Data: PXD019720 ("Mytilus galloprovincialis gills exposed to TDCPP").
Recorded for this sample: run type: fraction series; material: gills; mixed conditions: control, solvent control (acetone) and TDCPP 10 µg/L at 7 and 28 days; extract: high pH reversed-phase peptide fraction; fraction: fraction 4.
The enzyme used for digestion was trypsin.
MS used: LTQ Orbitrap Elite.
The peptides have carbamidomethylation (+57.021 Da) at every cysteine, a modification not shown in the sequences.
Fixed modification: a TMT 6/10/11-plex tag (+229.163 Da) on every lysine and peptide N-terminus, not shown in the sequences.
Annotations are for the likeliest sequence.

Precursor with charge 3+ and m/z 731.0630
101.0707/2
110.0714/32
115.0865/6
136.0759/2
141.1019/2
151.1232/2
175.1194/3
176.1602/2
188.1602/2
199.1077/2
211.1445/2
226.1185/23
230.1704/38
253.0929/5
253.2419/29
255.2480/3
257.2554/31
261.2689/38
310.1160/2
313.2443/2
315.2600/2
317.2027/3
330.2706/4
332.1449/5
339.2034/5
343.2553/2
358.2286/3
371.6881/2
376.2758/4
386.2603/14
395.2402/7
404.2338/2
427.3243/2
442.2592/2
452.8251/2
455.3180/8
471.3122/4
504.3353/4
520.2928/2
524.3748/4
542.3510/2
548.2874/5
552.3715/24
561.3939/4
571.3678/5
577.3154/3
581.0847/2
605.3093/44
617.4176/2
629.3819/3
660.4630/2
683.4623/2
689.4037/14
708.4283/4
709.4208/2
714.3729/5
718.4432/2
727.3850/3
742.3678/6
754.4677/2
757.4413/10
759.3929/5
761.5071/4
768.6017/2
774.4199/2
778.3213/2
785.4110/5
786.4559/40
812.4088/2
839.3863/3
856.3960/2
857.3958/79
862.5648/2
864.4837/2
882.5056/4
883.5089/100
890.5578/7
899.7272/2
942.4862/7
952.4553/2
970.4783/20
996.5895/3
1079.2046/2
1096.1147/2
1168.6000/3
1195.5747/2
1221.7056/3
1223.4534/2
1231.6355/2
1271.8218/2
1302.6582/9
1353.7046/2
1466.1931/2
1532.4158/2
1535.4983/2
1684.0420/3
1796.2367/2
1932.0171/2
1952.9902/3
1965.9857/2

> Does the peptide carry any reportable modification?
Modifications to report: none.

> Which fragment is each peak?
{"immonium Q": 101.0707, "immonium H": 110.0714, "int LP": 211.1445, "int PQ": 226.1185, "intact tag": 230.1704, "int HD": 253.0929, "int GHD": 310.1160, "b1": 317.2027, "y3": 332.1449, "int LPQ": 339.2034, "b6^2": 371.6881, "b2": 404.2338, "int PK-CO": 427.3243, "y6^2": 442.2592, "int PK": 455.3180, "a4": 520.2928, "int KPS": 542.3510, "b4": 548.2874, "int PPK": 552.3715, "a5": 577.3154, "b5": 605.3093, "y4": 689.4037, "a6": 714.3729, "b6": 742.3678, "y5": 786.4559, "b7-H2O": 839.3863, "b7": 857.3958, "y6": 883.5089, "a8": 942.4862, "b8": 970.4783, "y7": 996.5895, "y9": 1221.7056}

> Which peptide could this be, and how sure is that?
SSGSGHDLPQLPPKPSE
Confidence in the match: 0.99
Close rivals: none in contention

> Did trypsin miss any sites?
No.

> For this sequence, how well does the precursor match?
From the calculated m/z, 731.0635, an error of -0.7 ppm follows.